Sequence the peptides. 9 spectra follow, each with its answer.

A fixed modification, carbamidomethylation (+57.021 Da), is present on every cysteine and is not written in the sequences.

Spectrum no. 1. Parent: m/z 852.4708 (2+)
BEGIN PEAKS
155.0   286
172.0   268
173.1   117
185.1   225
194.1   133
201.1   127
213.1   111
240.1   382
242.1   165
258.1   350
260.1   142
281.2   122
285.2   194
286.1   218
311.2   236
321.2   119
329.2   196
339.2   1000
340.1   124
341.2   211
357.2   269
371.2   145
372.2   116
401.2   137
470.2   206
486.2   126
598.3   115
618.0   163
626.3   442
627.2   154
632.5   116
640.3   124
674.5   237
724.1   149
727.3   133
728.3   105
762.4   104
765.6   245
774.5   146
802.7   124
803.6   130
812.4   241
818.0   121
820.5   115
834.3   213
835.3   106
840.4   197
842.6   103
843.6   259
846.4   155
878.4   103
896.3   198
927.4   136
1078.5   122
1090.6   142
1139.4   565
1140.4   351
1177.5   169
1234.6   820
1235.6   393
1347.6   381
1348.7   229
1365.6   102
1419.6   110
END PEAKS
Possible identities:
* VGTVIGSNK(+8)LEQMPSK(+8) (0.99)
Modifications: a heavy SILAC label on K9 and a heavy SILAC label on K16; Molecular formula: C60[13C]12H126N16[15N]4O24S; Precursor mass error: +0.7 ppm; Bond coverage: 12 of 15; Source protein: Poly [ADP-ribose] polymerase 1 (PARP1, P09874)
Fragment annotation:
BEGIN PEAKS
155.0   286 (y1)
172.0   268 (?)
173.1   117 (?)
185.1   225 (?)
194.1   133 (?)
201.1   127 (?)
213.1   111 (?)
240.1   382 (b3-H2O)
242.1   165 (y2)
258.1   350 (b3)
260.1   142 (?)
281.2   122 (?)
285.2   194 (?)
286.1   218 (?)
311.2   236 (?)
321.2   119 (y3-H2O)
329.2   196 (a4)
339.2   1000 (y3)
340.1   124 (?)
341.2   211 (?)
357.2   269 (b4)
371.2   145 (?)
372.2   116 (?)
401.2   137 (?)
470.2   206 (y4 or b5)
486.2   126 (?)
598.3   115 (y5)
618.0   163 (y11^2 or b12^2)
626.3   442 (?)
627.2   154 (?)
632.5   116 (?)
640.3   124 (?)
674.5   237 (y12^2 or b13-H2O^2)
724.1   149 (y13^2)
727.3   133 (y6)
728.3   105 (?)
762.4   104 (?)
765.6   245 (?)
774.5   146 (y14^2)
802.7   124 (?)
803.6   130 (?)
812.4   241 (?)
818.0   121 (?)
820.5   115 (?)
834.3   213 (?)
835.3   106 (?)
840.4   197 (y7)
842.6   103 (?)
843.6   259 (precursor-H2O^2)
846.4   155 (b9-H2O)
878.4   103 (?)
896.3   198 (?)
927.4   136 (?)
1078.5   122 (?)
1090.6   142 (y9)
1139.4   565 (?)
1140.4   351 (?)
1177.5   169 (y10)
1234.6   820 (y11)
1235.6   393 (y11 13C)
1347.6   381 (y12)
1348.7   229 (?)
1365.6   102 (b13)
1419.6   110 (?)
END PEAKS

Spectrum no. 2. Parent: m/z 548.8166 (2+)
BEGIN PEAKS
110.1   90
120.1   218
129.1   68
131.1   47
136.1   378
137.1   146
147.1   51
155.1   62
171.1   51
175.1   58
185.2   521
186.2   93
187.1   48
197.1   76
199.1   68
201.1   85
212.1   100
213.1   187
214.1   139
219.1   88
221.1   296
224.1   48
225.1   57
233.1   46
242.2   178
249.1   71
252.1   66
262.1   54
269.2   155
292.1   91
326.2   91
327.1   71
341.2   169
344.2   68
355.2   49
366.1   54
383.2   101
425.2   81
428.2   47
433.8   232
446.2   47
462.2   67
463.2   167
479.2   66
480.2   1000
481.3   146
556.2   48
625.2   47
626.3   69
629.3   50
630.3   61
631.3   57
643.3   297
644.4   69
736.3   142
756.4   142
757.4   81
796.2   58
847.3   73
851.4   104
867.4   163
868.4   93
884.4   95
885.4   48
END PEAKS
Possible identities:
* VLQLYPNNK(+8) (0.99)
Modifications: a heavy SILAC label on K9; Molecular formula: C44[13C]6H81N11[15N]2O14; Precursor mass error: +1.7 ppm; Bond coverage: 7 of 8; Source protein: Peptidyl-prolyl cis-trans isomerase FKBP4 (FKBP4, Q02790)
Fragment annotation:
BEGIN PEAKS
110.1   90 (?)
120.1   218 (?)
129.1   68 (?)
131.1   47 (?)
136.1   378 (imm(Y))
137.1   146 (?)
147.1   51 (?)
155.1   62 (y1)
171.1   51 (?)
175.1   58 (?)
185.2   521 (a2)
186.2   93 (?)
187.1   48 (?)
197.1   76 (?)
199.1   68 (?)
201.1   85 (?)
212.1   100 (?)
213.1   187 (b2)
214.1   139 (?)
219.1   88 (?)
221.1   296 (?)
224.1   48 (?)
225.1   57 (?)
233.1   46 (?)
242.2   178 (?)
249.1   71 (?)
252.1   66 (y2-NH3)
262.1   54 (?)
269.2   155 (y2)
292.1   91 (?)
326.2   91 (?)
327.1   71 (?)
341.2   169 (b3)
344.2   68 (?)
355.2   49 (?)
366.1   54 (y3-NH3)
383.2   101 (y3)
425.2   81 (?)
428.2   47 (?)
433.8   232 (?)
446.2   47 (?)
462.2   67 (y4-H2O)
463.2   167 (y4-NH3)
479.2   66 (?)
480.2   1000 (y4)
481.3   146 (y4 13C)
556.2   48 (?)
625.2   47 (?)
626.3   69 (y5-NH3)
629.3   50 (?)
630.3   61 (?)
631.3   57 (?)
643.3   297 (y5)
644.4   69 (y5 13C)
736.3   142 (?)
756.4   142 (y6)
757.4   81 (y6 13C)
796.2   58 (?)
847.3   73 (?)
851.4   104 (?)
867.4   163 (y7-NH3)
868.4   93 (y7-NH3 13C)
884.4   95 (y7)
885.4   48 (y7 13C)
END PEAKS

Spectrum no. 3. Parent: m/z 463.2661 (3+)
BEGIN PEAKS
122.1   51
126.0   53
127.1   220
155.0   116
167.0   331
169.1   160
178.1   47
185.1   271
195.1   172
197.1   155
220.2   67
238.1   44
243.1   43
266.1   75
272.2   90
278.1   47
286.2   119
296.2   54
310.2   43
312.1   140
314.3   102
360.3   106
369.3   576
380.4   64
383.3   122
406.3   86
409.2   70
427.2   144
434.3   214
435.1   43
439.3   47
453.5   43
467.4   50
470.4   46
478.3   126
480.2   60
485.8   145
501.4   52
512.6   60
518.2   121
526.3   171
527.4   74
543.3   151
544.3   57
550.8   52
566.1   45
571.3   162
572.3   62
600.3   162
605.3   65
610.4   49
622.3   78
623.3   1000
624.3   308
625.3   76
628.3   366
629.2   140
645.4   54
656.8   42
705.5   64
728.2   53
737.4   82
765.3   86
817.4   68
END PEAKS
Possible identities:
* R(+10)VPAHGHPVIER(+10) (0.99)
Modifications: a heavy SILAC label on R1 and a heavy SILAC label on R12; Molecular formula: C48[13C]12H98N14[15N]8O15; Precursor mass error: +1.2 ppm; Bond coverage: 8 of 11; Source protein: Something about silencing protein 10 (UTP3, Q9NQZ2)
Fragment annotation:
BEGIN PEAKS
122.1   51 (?)
126.0   53 (?)
127.1   220 (?)
155.0   116 (?)
167.0   331 (y1-H2O)
169.1   160 (?)
178.1   47 (?)
185.1   271 (y1)
195.1   172 (?)
197.1   155 (?)
220.2   67 (?)
238.1   44 (a2)
243.1   43 (?)
266.1   75 (b2)
272.2   90 (?)
278.1   47 (?)
286.2   119 (b5^2)
296.2   54 (y2-H2O)
310.2   43 (?)
312.1   140 (?)
314.3   102 (?)
360.3   106 (?)
369.3   576 (?)
380.4   64 (?)
383.3   122 (b7^2)
406.3   86 (a4)
409.2   70 (?)
427.2   144 (y3)
434.3   214 (b4)
435.1   43 (b4 13C)
439.3   47 (?)
453.5   43 (?)
467.4   50 (?)
470.4   46 (?)
478.3   126 (?)
480.2   60 (?)
485.8   145 (?)
501.4   52 (?)
512.6   60 (?)
518.2   121 (?)
526.3   171 (y4)
527.4   74 (y4 13C)
543.3   151 (a5)
544.3   57 (?)
550.8   52 (?)
566.1   45 (?)
571.3   162 (b5)
572.3   62 (b5 13C)
600.3   162 (?)
605.3   65 (?)
610.4   49 (?)
622.3   78 (?)
623.3   1000 (y5)
624.3   308 (y5 13C)
625.3   76 (?)
628.3   366 (b6)
629.2   140 (b6 13C)
645.4   54 (?)
656.8   42 (?)
705.5   64 (?)
728.2   53 (?)
737.4   82 (?)
765.3   86 (b7)
817.4   68 (y7)
END PEAKS

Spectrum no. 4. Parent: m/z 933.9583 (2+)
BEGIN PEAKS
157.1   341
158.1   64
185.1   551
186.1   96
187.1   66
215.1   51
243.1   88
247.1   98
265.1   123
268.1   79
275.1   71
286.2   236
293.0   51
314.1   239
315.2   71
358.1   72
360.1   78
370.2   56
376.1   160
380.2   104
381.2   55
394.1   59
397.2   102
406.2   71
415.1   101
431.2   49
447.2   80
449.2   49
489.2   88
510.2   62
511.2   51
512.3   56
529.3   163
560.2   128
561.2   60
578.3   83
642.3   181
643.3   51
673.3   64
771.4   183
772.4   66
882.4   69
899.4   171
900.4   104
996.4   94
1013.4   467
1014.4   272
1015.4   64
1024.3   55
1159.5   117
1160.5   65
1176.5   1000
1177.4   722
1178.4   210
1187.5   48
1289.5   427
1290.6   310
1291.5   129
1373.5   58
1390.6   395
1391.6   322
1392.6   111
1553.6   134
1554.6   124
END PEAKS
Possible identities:
* ALEYTIYNQELNETR(+10) (0.99)
Modifications: a heavy SILAC label on R15; Molecular formula: C75[13C]6H125N17[15N]4O29; Precursor mass error: -0.8 ppm; Bond coverage: 10 of 14; Source protein: Structural maintenance of chromosomes protein 3 (SMC3, Q9UQE7)
Fragment annotation:
BEGIN PEAKS
157.1   341 (a2)
158.1   64 (?)
185.1   551 (y1 or b2)
186.1   96 (?)
187.1   66 (?)
215.1   51 (?)
243.1   88 (?)
247.1   98 (?)
265.1   123 (?)
268.1   79 (y2-H2O)
275.1   71 (?)
286.2   236 (y2 or a3)
293.0   51 (?)
314.1   239 (b3)
315.2   71 (?)
358.1   72 (?)
360.1   78 (?)
370.2   56 (?)
376.1   160 (?)
380.2   104 (?)
381.2   55 (?)
394.1   59 (?)
397.2   102 (y3-H2O)
406.2   71 (?)
415.1   101 (y3)
431.2   49 (?)
447.2   80 (?)
449.2   49 (a4)
489.2   88 (?)
510.2   62 (?)
511.2   51 (?)
512.3   56 (y4-NH3)
529.3   163 (y4)
560.2   128 (b5-H2O)
561.2   60 (?)
578.3   83 (b5)
642.3   181 (y5)
643.3   51 (y5 13C)
673.3   64 (b6-H2O)
771.4   183 (y6)
772.4   66 (y6 13C)
882.4   69 (y7-NH3)
899.4   171 (y7)
900.4   104 (y7 13C)
996.4   94 (y8-NH3)
1013.4   467 (y8)
1014.4   272 (y8 13C)
1015.4   64 (?)
1024.3   55 (?)
1159.5   117 (y9-NH3)
1160.5   65 (y9-NH3 13C)
1176.5   1000 (y9)
1177.4   722 (y9 13C)
1178.4   210 (?)
1187.5   48 (?)
1289.5   427 (y10)
1290.6   310 (y10 13C)
1291.5   129 (?)
1373.5   58 (?)
1390.6   395 (y11)
1391.6   322 (y11 13C)
1392.6   111 (?)
1553.6   134 (y12)
1554.6   124 (y12 13C)
END PEAKS

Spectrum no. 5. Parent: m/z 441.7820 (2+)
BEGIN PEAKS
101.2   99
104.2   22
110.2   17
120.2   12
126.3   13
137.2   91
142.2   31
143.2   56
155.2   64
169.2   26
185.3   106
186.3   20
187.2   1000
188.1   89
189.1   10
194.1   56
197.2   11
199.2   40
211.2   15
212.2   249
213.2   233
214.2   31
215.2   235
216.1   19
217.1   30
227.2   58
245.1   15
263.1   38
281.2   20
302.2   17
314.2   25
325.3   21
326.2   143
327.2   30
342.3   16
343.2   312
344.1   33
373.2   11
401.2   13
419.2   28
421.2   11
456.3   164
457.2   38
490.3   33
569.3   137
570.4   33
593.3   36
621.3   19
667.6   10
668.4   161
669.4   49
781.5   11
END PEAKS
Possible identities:
* TLVLLMGK(+8) (0.99)
Modifications: a heavy SILAC label on K8; Molecular formula: C34[13C]6H75N7[15N]2O10S; Precursor mass error: -0.6 ppm; Bond coverage: 6 of 7; Source protein: Profilin-1 (PFN1, P07737)
Fragment annotation:
BEGIN PEAKS
101.2   99 (?)
104.2   22 (?)
110.2   17 (?)
120.2   12 (?)
126.3   13 (?)
137.2   91 (y1-H2O)
142.2   31 (?)
143.2   56 (?)
155.2   64 (y1)
169.2   26 (?)
185.3   106 (?)
186.3   20 (?)
187.2   1000 (a2)
188.1   89 (?)
189.1   10 (?)
194.1   56 (y2-H2O)
197.2   11 (?)
199.2   40 (?)
211.2   15 (?)
212.2   249 (y2)
213.2   233 (?)
214.2   31 (?)
215.2   235 (b2)
216.1   19 (?)
217.1   30 (?)
227.2   58 (?)
245.1   15 (?)
263.1   38 (?)
281.2   20 (?)
302.2   17 (?)
314.2   25 (b3)
325.3   21 (?)
326.2   143 (y3-NH3)
327.2   30 (?)
342.3   16 (?)
343.2   312 (y3)
344.1   33 (?)
373.2   11 (?)
401.2   13 (?)
419.2   28 (?)
421.2   11 (?)
456.3   164 (y4)
457.2   38 (y4 13C)
490.3   33 (?)
569.3   137 (y5)
570.4   33 (y5 13C)
593.3   36 (?)
621.3   19 (?)
667.6   10 (?)
668.4   161 (y6)
669.4   49 (y6 13C)
781.5   11 (?)
END PEAKS

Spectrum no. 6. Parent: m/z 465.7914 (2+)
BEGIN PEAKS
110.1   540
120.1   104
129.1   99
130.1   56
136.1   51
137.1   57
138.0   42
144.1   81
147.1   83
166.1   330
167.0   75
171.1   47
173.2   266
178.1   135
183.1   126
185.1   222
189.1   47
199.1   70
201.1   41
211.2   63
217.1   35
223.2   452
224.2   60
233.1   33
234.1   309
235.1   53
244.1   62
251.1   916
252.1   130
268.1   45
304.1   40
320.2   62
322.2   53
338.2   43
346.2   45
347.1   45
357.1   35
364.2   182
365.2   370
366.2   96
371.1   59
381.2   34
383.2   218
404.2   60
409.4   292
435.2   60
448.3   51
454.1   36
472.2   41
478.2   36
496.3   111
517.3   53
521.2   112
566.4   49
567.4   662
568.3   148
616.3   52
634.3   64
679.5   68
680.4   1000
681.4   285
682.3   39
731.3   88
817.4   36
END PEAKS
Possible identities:
* LHLAIPTR(+10) (0.99)
Modifications: a heavy SILAC label on R8; Molecular formula: C36[13C]6H73N9[15N]4O10; Precursor mass error: -0.4 ppm; Bond coverage: 6 of 7; Source protein: GTP-binding protein 4 (GTPBP4, Q9BZE4)
Fragment annotation:
BEGIN PEAKS
110.1   540 (imm(H))
120.1   104 (?)
129.1   99 (?)
130.1   56 (?)
136.1   51 (?)
137.1   57 (?)
138.0   42 (?)
144.1   81 (?)
147.1   83 (?)
166.1   330 (?)
167.0   75 (?)
171.1   47 (?)
173.2   266 (?)
178.1   135 (?)
183.1   126 (?)
185.1   222 (y1)
189.1   47 (?)
199.1   70 (?)
201.1   41 (?)
211.2   63 (?)
217.1   35 (?)
223.2   452 (a2)
224.2   60 (?)
233.1   33 (b2-H2O)
234.1   309 (?)
235.1   53 (?)
244.1   62 (?)
251.1   916 (b2)
252.1   130 (?)
268.1   45 (y2-H2O)
304.1   40 (?)
320.2   62 (?)
322.2   53 (?)
338.2   43 (?)
346.2   45 (b3-H2O)
347.1   45 (?)
357.1   35 (?)
364.2   182 (b3)
365.2   370 (y3-H2O)
366.2   96 (?)
371.1   59 (?)
381.2   34 (?)
383.2   218 (y3)
404.2   60 (?)
409.4   292 (y7^2)
435.2   60 (b4)
448.3   51 (?)
454.1   36 (?)
472.2   41 (?)
478.2   36 (y4-H2O)
496.3   111 (y4)
517.3   53 (?)
521.2   112 (?)
566.4   49 (?)
567.4   662 (y5)
568.3   148 (y5 13C)
616.3   52 (?)
634.3   64 (?)
679.5   68 (?)
680.4   1000 (y6)
681.4   285 (y6 13C)
682.3   39 (?)
731.3   88 (?)
817.4   36 (y7)
END PEAKS

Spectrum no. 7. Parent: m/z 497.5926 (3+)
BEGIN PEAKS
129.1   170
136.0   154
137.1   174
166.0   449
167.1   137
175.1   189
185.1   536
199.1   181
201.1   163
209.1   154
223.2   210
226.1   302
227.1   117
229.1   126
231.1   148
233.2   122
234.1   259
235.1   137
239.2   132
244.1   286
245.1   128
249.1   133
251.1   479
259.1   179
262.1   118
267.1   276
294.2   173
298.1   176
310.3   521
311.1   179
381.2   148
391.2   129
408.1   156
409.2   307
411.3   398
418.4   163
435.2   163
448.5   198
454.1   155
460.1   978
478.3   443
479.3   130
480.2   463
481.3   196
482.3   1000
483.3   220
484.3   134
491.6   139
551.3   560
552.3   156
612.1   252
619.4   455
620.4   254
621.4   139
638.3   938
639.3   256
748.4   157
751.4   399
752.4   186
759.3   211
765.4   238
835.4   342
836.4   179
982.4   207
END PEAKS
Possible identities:
* IHEEFSEHALLR(+10) (0.99)
Modifications: a heavy SILAC label on R12; Molecular formula: C60[13C]6H101N15[15N]4O20; Precursor mass error: +0.5 ppm; Bond coverage: 10 of 11; Source protein: Exosome complex exonuclease RRP44 (DIS3, Q9Y2L1)
Fragment annotation:
BEGIN PEAKS
129.1   170 (?)
136.0   154 (?)
137.1   174 (?)
166.0   449 (?)
167.1   137 (?)
175.1   189 (?)
185.1   536 (y1)
199.1   181 (?)
201.1   163 (?)
209.1   154 (?)
223.2   210 (a2)
226.1   302 (?)
227.1   117 (?)
229.1   126 (?)
231.1   148 (?)
233.2   122 (b2-H2O)
234.1   259 (?)
235.1   137 (?)
239.2   132 (?)
244.1   286 (?)
245.1   128 (?)
249.1   133 (?)
251.1   479 (b2)
259.1   179 (?)
262.1   118 (?)
267.1   276 (?)
294.2   173 (?)
298.1   176 (y2)
310.3   521 (y5^2)
311.1   179 (?)
381.2   148 (?)
391.2   129 (?)
408.1   156 (?)
409.2   307 (?)
411.3   398 (y3)
418.4   163 (y7^2)
435.2   163 (?)
448.5   198 (?)
454.1   155 (?)
460.1   978 (y11^3)
478.3   443 (?)
479.3   130 (?)
480.2   463 (?)
481.3   196 (?)
482.3   1000 (y4)
483.3   220 (y4 13C)
484.3   134 (?)
491.6   139 (?)
551.3   560 (?)
552.3   156 (?)
612.1   252 (?)
619.4   455 (y5)
620.4   254 (?)
621.4   139 (?)
638.3   938 (b5-H2O)
639.3   256 (b5-H2O 13C)
748.4   157 (y6)
751.4   399 (?)
752.4   186 (?)
759.3   211 (?)
765.4   238 (?)
835.4   342 (y7)
836.4   179 (y7 13C)
982.4   207 (y8)
END PEAKS

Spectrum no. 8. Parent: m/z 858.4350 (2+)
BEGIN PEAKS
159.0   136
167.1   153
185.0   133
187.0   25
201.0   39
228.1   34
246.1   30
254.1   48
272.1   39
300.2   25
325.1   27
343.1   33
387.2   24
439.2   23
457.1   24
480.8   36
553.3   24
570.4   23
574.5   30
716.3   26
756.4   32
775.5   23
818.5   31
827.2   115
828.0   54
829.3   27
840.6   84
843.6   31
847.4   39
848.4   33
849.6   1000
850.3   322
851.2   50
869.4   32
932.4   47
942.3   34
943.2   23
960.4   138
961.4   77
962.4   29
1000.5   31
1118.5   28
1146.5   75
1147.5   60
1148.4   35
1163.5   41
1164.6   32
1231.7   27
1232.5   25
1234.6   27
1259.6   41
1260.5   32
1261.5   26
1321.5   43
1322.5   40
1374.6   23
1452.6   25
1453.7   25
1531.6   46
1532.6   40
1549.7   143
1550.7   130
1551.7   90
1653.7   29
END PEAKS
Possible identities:
* R(+10)PMSAYMLWLNASR(+10) (0.99)
Modifications: a heavy SILAC label on R1 and a heavy SILAC label on R14; Molecular formula: C63[13C]12H118N14[15N]8O19S2; Precursor mass error: +0.2 ppm; Bond coverage: 13 of 13; Source protein: FACT complex subunit SSRP1 (SSRP1, Q08945)
Fragment annotation:
BEGIN PEAKS
159.0   136 (imm(W))
167.1   153 (y1-H2O)
185.0   133 (y1)
187.0   25 (?)
201.0   39 (?)
228.1   34 (?)
246.1   30 (b2-H2O)
254.1   48 (y2-H2O)
272.1   39 (y2)
300.2   25 (?)
325.1   27 (y3-H2O)
343.1   33 (y3)
387.2   24 (?)
439.2   23 (y4-H2O)
457.1   24 (y4)
480.8   36 (?)
553.3   24 (?)
570.4   23 (y5)
574.5   30 (?)
716.3   26 (b6)
756.4   32 (y6)
775.5   23 (y13^2)
818.5   31 (?)
827.2   115 (?)
828.0   54 (?)
829.3   27 (b7-H2O)
840.6   84 (?)
843.6   31 (?)
847.4   39 (b7)
848.4   33 (?)
849.6   1000 (precursor-H2O^2)
850.3   322 (?)
851.2   50 (?)
869.4   32 (y7)
932.4   47 (a8)
942.3   34 (b8-H2O)
943.2   23 (b8-H2O 13C)
960.4   138 (b8)
961.4   77 (b8 13C)
962.4   29 (?)
1000.5   31 (y8)
1118.5   28 (a9)
1146.5   75 (?)
1147.5   60 (?)
1148.4   35 (?)
1163.5   41 (y9)
1164.6   32 (y9 13C)
1231.7   27 (?)
1232.5   25 (?)
1234.6   27 (y10)
1259.6   41 (b10)
1260.5   32 (b10 13C)
1261.5   26 (?)
1321.5   43 (y11)
1322.5   40 (y11 13C)
1374.6   23 (?)
1452.6   25 (y12)
1453.7   25 (y12 13C)
1531.6   46 (?)
1532.6   40 (?)
1549.7   143 (y13)
1550.7   130 (y13 13C)
1551.7   90 (?)
1653.7   29 (?)
END PEAKS

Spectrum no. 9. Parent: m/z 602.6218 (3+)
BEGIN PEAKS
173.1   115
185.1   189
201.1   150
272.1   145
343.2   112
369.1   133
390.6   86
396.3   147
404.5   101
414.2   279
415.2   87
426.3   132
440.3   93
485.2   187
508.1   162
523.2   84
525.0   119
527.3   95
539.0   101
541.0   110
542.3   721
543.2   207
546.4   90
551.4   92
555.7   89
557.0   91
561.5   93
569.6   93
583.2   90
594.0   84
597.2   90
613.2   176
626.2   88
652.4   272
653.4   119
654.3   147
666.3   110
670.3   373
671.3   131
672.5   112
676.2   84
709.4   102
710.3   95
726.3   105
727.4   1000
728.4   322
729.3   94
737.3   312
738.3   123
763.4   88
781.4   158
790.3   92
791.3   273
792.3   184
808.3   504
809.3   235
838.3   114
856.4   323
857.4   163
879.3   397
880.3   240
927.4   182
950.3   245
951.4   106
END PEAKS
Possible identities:
* K(+8)EGGGGGDAAAAEGGAGAAASR(+10) (0.99)
Modifications: a heavy SILAC label on K1 and a heavy SILAC label on R22; Molecular formula: C57[13C]12H114N20[15N]6O30; Precursor mass error: +0.9 ppm; Bond coverage: 14 of 21; Source protein: Kinase suppressor of Ras 1 (KSR1, Q8IVT5)
Fragment annotation:
BEGIN PEAKS
173.1   115 (?)
185.1   189 (y1)
201.1   150 (?)
272.1   145 (y2)
343.2   112 (y3)
369.1   133 (b9^2)
390.6   86 (?)
396.3   147 (?)
404.5   101 (?)
414.2   279 (y4)
415.2   87 (y4 13C)
426.3   132 (?)
440.3   93 (b11^2)
485.2   187 (y5)
508.1   162 (?)
523.2   84 (a7)
525.0   119 (?)
527.3   95 (?)
539.0   101 (?)
541.0   110 (?)
542.3   721 (y6)
543.2   207 (y6 13C)
546.4   90 (?)
551.4   92 (?)
555.7   89 (?)
557.0   91 (?)
561.5   93 (?)
569.6   93 (?)
583.2   90 (?)
594.0   84 (?)
597.2   90 (b15^2)
613.2   176 (y7)
626.2   88 (?)
652.4   272 (b17-H2O^2 or y8-H2O)
653.4   119 (?)
654.3   147 (?)
666.3   110 (b8)
670.3   373 (y8)
671.3   131 (y8 13C)
672.5   112 (?)
676.2   84 (?)
709.4   102 (?)
710.3   95 (?)
726.3   105 (?)
727.4   1000 (y9)
728.4   322 (y9 13C)
729.3   94 (?)
737.3   312 (b9)
738.3   123 (b9 13C)
763.4   88 (?)
781.4   158 (?)
790.3   92 (b10-H2O)
791.3   273 (b10-NH3)
792.3   184 (?)
808.3   504 (b10)
809.3   235 (b10 13C)
838.3   114 (y10-H2O)
856.4   323 (y10)
857.4   163 (y10 13C)
879.3   397 (b11)
880.3   240 (b11 13C)
927.4   182 (y11)
950.3   245 (b12)
951.4   106 (b12 13C)
END PEAKS

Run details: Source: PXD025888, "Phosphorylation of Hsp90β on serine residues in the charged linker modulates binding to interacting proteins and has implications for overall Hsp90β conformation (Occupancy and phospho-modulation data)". Sampled organism(s): Homo sapiens. The measurements were made on Orbitrap Fusion. Fragment m/z values are accurate only to about 0.5.